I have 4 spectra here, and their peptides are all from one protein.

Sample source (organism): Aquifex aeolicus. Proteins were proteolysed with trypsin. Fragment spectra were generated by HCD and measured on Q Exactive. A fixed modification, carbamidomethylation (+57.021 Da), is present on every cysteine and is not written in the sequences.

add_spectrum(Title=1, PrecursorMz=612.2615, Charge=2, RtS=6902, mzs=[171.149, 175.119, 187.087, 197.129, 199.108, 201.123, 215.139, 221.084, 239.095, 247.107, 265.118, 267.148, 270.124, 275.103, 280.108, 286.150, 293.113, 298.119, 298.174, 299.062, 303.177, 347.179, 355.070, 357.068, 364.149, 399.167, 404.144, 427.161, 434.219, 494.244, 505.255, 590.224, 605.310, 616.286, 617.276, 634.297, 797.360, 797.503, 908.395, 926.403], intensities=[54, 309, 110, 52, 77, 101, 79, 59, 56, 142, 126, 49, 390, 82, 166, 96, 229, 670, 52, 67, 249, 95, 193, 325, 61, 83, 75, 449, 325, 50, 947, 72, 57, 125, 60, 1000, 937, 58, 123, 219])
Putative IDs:
1) [Gln->pyro-Glu]-QWEYEAMQR | 99%
Interpreted peaks: 634.297 y5, 505.255 y4, 797.360 y6, 298.119 b2, 427.161 b3, 270.124 a2, 434.219 y3, 175.119 y1, 303.177 y2, 293.113 EY internal, 926.403 y7, 280.108 b2-H2O, 265.118 EY-CO internal, 616.286 y5-H2O, 908.395 y7-H2O, 286.150 y2-NH3, 399.167 a3, 275.103 EY-H2O internal, 590.224 b4, 364.149 YEA internal, 617.276 y5-NH3

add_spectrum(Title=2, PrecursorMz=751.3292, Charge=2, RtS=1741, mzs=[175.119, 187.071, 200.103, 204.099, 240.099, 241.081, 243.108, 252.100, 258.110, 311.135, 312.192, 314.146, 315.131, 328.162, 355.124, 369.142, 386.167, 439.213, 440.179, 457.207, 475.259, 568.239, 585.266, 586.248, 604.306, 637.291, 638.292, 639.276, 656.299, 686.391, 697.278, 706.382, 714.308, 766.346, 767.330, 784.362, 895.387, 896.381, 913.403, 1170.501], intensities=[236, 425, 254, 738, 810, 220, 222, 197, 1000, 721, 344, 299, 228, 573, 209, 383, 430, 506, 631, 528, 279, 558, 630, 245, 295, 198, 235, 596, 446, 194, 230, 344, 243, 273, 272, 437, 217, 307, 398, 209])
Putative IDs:
1) QAQEQAQEQEQNA | 99%
Interpreted peaks: 258.110 QE internal, 240.099 QE-H2O internal, 204.099 y2, 311.135 b3-NH3, 440.179 b4-NH3, 585.266 b5, 639.276 b6-NH3, 328.162 b3, 568.239 b5-NH3, 457.207 b4, 656.299 b6, 784.362 b7, 386.167 QEQ internal, 187.071 y2-NH3, 913.403 b8, 896.381 b8-NH3, 314.146 y3-H2O, 766.346 b7-H2O, 767.330 b7-NH3, 200.103 b2, 638.292 b6-H2O, 315.131 y3-NH3, 243.108 QN internal, 895.387 b8-H2O, 1170.501 b10

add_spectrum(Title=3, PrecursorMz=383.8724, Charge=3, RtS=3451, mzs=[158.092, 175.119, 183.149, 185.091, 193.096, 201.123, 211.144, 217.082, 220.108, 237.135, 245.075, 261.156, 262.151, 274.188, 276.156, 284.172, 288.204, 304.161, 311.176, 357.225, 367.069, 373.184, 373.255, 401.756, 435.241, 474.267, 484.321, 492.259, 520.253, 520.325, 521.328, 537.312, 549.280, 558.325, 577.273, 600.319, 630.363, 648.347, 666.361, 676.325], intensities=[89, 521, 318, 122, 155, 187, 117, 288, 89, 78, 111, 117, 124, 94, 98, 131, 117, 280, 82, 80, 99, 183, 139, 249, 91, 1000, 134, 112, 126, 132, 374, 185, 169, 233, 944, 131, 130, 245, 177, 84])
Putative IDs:
1) RESFGVGIER | 99%
Interpreted peaks: 474.267 y4, 577.273 b5, 175.119 y1, 217.082 ES internal, 304.161 y2, 373.184 b3, 549.280 a5, 630.363 y6, 520.253 b4, 492.259 a4, 158.092 y1-NH3

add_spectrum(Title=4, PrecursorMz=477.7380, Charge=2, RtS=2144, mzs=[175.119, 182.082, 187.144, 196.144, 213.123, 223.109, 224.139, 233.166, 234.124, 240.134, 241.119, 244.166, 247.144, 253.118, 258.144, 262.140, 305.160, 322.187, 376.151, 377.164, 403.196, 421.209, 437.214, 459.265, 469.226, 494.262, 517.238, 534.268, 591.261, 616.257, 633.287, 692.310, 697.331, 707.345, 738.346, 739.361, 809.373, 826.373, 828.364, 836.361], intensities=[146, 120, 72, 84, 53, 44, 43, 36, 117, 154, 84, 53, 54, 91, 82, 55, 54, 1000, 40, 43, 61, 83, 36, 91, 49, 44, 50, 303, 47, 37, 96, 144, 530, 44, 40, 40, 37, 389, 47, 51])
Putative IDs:
1) KEYPDFR | 99%
Interpreted peaks: 322.187 y2, 697.331 y5, 826.373 y6, 534.268 y4, 240.134 b2-H2O, 175.119 y1, 633.287 b5, 241.119 b2-NH3, 421.209 b3, 258.144 b2, 403.196 b3-H2O, 305.160 y2-NH3, 517.238 y4-NH3, 469.226 prec-NH3++, 376.151 YPD internal, 616.257 b5-NH3, 437.214 y3

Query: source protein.
Large ribosomal subunit protein bL19 (rplS, O67767).

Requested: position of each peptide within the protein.
KEYPDFR (17-23), RESFGVGIER (65-74), QWEYEAMQR (119-127), QAQEQAQEQEQNA (142-154).

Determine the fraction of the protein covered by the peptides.
39 of 154 residues, which is 25%.